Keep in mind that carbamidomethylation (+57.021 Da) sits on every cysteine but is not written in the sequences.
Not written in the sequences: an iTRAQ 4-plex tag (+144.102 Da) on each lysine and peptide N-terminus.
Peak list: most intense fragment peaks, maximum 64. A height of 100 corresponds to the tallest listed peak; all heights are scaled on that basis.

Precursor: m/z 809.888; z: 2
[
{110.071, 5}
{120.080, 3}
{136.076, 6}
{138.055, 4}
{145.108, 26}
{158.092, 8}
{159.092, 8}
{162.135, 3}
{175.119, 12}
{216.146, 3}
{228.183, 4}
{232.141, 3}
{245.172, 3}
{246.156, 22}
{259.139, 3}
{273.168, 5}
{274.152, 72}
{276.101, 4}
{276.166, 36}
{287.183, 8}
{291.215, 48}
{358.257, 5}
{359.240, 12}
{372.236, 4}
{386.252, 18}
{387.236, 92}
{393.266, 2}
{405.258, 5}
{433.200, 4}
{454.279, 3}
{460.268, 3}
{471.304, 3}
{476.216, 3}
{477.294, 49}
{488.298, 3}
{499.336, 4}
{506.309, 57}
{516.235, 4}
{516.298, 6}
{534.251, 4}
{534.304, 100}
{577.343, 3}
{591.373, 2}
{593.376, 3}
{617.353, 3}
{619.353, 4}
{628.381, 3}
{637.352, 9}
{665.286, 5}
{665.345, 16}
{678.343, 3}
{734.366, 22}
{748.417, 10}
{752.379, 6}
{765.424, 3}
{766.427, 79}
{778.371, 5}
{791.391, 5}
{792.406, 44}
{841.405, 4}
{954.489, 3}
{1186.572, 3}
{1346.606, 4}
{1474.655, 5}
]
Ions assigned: 175.119 = y1, 276.166 = y2, 678.343 = y6, 841.405 = y7, 954.489 = y8, 1186.572 = y10, 1346.606 = y11, 273.168 = b1, 433.200 = b2, 534.251 = b3, 665.286 = b4, 778.371 = b5, 158.092 = y1-NH3, 259.139 = y2-NH3, 516.235 = b3-H2O, 245.172 = a1, 136.076 = Imm-Y, 145.108 = whole tag
Peptide: QCTMIYSISDTR
Estimated confidence: 90%
Alternative assignments: none
Mods: only the fixed ones
Formula: C64[13C]3H111N18[15N]O23S2
Calculated monoisotopic mass: 1617.7613 Da
Explained intensity: 15%
Backbone bonds with an ion: 8 of 11
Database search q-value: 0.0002
Organism: Mus musculus
Measured neutral mass: 1617.761 Da

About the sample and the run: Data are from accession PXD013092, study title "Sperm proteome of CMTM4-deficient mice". The sample is from Mus musculus. Proteolysis: trypsin. The mass spectrometer used for acquisition was Q Exactive.